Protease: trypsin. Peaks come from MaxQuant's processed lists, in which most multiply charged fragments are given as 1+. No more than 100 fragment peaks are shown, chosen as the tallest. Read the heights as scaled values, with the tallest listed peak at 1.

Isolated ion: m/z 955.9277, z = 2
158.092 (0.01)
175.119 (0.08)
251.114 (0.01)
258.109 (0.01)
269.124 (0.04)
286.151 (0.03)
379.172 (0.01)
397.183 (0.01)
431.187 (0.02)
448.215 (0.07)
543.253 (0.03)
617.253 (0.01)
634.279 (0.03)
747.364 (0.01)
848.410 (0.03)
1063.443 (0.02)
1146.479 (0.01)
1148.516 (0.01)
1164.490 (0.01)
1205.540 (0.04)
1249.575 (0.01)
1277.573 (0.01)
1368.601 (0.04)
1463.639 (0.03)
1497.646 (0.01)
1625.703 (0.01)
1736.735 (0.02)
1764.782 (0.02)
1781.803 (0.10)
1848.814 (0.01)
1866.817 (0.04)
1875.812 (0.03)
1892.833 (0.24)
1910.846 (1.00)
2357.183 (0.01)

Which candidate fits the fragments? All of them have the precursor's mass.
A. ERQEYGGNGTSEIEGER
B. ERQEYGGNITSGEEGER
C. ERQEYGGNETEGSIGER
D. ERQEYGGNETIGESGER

The answer is D, ERQEYGGNETIGESGER. b and y ion matches: 10 for A, 10 for B, 14 for C and 18 for D.

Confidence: 99%
Peak assignments:
m/z 175.12: y1
m/z 448.22: y4
m/z 634.28: y6
m/z 747.36: y7
m/z 848.41: y8
m/z 1148.52: y11
m/z 1205.54: y12
m/z 1368.60: y13
m/z 1497.65: y14
m/z 1625.70: y15
m/z 1781.80: y16
m/z 286.15: b2
m/z 543.25: b4
m/z 1063.44: b9
m/z 1164.49: b10
m/z 1277.57: b11
m/z 1463.64: b13
m/z 1736.74: b16
m/z 158.09: y1-NH3
m/z 431.19: y4-NH3
m/z 617.25: y6-NH3
m/z 1764.78: y16-NH3
m/z 269.12: b2-NH3
m/z 397.18: b3-NH3
m/z 1146.48: b10-H2O
m/z 1249.58: a11
m/z 1910.85: precursor